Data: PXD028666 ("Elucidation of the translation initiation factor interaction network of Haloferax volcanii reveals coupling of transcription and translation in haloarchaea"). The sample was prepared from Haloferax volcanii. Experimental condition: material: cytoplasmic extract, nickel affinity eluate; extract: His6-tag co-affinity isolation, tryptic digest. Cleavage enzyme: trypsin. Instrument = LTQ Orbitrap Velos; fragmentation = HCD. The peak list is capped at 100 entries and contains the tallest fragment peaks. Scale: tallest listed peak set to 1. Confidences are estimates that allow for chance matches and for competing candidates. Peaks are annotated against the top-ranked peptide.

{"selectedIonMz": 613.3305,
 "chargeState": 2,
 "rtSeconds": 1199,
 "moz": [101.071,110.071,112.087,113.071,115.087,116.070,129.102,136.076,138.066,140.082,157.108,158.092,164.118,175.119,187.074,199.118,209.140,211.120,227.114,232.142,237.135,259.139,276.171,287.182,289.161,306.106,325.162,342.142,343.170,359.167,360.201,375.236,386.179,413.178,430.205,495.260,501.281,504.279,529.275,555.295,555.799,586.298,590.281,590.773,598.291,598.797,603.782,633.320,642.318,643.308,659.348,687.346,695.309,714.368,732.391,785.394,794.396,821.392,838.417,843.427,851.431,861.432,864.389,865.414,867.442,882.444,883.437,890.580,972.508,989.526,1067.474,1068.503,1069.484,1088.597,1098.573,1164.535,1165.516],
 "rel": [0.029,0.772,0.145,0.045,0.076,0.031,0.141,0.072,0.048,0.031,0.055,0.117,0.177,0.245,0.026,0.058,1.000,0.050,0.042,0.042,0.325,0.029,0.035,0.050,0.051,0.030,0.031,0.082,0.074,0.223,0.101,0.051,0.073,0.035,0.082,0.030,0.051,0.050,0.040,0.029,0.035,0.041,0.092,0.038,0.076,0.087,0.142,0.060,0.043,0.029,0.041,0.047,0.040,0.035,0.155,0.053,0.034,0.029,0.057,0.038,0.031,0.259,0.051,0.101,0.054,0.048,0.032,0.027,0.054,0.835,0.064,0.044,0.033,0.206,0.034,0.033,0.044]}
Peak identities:
110.07	Imm-H
112.09	Imm-R-NH3
157.11	y(1)-H2O+
158.09	y(1)-NH3+
175.12	y(1)+
209.14	a(2)+
237.14	b(2)+
259.14	y(2)-NH3+
276.17	y(2)+
375.24	y(3)+
504.28	y(4)+
633.32	y(5)+
732.39	y(6)+
843.43	y(7)-H2O+
851.43	b(7)+
861.43	y(7)+
972.51	y(8)-NH3+
989.53	y(8)+
1088.60	y(9)+
Candidates, best first:
1. HVKEVEEVTR - confident, 99%
Modified residues: none
Elemental formula: C52H88N16O18
Precursor error: +0.2 ppm
Intensity explained: 57%
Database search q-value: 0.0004
Order not fixed by the main ion series: none